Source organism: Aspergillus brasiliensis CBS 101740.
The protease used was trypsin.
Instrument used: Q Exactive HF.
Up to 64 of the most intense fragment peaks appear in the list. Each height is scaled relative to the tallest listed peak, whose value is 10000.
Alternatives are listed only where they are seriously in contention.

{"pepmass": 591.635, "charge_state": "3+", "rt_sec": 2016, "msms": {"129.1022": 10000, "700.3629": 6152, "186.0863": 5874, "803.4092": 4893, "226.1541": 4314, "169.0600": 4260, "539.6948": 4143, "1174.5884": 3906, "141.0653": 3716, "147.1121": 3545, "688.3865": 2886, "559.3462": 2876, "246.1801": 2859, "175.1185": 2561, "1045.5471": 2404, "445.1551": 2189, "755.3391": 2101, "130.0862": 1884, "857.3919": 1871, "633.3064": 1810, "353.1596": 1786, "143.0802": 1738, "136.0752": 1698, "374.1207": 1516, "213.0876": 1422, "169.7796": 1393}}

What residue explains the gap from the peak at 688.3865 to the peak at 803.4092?
The step is 115.0227; aspartate (D) has residue mass 115.0269 and matches it.

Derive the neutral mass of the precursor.
The neutral mass is 1771.883 Da, from (m/z − 1.00728) × 3.

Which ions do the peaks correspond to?
147.11 = y1, 246.18 = y2, 559.35 = y5, 688.39 = y6, 803.41 = y7, 1045.55 = y9, 1174.59 = y10, 700.36 = y12++, 186.09 = b2, 857.39 = b8, 129.10 = y1-H2O, 130.09 = y1-NH3, 169.06 = b2-NH3, 226.15 = int(PK), 374.12 = int(DEE), 445.16 = int(DEEA)

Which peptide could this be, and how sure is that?
ANSTPKEELDEEALVK (prob. 99%)

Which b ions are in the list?
b2 and b8.

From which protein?
DUF6987 domain-containing protein (ASPBRDRAFT_130294, A0A1L9UDQ2), residues 856 to 871.

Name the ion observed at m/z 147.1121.
The peak at m/z 147.1121 belongs to y1, i.e. the last residue (K), charge 1+.